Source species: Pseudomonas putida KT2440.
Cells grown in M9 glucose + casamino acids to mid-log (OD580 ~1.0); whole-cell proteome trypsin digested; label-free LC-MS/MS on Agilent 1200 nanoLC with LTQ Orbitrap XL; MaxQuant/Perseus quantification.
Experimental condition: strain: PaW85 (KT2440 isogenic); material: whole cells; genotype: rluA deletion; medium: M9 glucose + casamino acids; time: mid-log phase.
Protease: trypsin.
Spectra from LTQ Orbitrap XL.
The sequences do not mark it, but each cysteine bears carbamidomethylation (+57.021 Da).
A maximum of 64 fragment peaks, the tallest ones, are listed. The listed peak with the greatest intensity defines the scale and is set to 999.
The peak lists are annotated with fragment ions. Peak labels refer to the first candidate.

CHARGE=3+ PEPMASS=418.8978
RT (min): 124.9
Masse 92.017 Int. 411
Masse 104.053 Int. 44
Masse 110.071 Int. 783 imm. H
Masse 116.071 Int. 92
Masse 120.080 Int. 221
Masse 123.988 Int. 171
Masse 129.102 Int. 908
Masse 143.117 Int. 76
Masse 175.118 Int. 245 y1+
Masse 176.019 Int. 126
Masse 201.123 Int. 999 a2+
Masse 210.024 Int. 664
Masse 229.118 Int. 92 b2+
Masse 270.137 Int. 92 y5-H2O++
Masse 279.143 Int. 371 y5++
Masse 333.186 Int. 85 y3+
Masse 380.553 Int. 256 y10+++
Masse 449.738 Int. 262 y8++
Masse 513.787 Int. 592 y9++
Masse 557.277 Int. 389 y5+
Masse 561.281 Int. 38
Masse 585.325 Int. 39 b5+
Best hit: DLKDLLHSASR, very high
PTMs: none
Calculated mass: 1253.6728 Da
Bond coverage: 7 of 10
Protein: Glycosyl transferase (PP_1786, Q88LZ0)
Position in protein: 915-925
Protein's organism: Pseudomonas putida
Precursor neutral mass: 1253.672 Da